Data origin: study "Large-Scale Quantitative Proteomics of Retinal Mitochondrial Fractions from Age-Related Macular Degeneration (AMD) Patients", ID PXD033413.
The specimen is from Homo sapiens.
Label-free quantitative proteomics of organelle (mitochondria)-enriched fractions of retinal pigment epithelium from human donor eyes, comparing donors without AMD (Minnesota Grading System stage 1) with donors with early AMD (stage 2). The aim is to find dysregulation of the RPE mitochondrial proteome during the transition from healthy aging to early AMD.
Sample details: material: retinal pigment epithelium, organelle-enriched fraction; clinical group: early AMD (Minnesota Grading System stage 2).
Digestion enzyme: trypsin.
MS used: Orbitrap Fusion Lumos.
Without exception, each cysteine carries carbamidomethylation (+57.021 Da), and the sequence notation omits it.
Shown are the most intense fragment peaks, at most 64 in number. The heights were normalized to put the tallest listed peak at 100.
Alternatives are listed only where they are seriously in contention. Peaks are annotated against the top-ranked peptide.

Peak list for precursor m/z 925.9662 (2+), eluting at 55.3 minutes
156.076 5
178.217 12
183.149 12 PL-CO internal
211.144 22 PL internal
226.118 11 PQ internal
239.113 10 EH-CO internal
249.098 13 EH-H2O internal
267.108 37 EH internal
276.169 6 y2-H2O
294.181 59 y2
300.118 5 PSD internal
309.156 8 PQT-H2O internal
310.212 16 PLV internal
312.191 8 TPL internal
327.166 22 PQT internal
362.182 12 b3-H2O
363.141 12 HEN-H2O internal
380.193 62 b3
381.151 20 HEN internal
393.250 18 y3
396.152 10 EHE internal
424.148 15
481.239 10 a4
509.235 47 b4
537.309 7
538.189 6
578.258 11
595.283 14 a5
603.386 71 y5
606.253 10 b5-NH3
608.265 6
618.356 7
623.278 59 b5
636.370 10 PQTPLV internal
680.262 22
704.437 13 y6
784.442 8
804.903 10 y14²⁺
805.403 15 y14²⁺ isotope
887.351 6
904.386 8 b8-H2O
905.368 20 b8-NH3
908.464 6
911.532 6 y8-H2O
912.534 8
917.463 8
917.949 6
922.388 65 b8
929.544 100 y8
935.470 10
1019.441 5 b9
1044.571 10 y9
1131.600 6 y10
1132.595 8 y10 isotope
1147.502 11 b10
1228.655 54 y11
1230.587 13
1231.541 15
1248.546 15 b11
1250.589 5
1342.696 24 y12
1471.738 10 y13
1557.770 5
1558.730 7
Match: LEHENPSDPQTPLVFK (confident)
Elemental formula: C83H127N21O27
Theoretical neutral mass: 1849.9210 Da
Precursor error: -1.7 ppm
Explained intensity: 84%
Bond coverage: 12 of 15
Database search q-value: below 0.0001
Taxon: Homo sapiens
Precursor neutral mass: 1849.918 Da
Order not fixed by the main ion series: L1-E2, P12-L13, F15-K16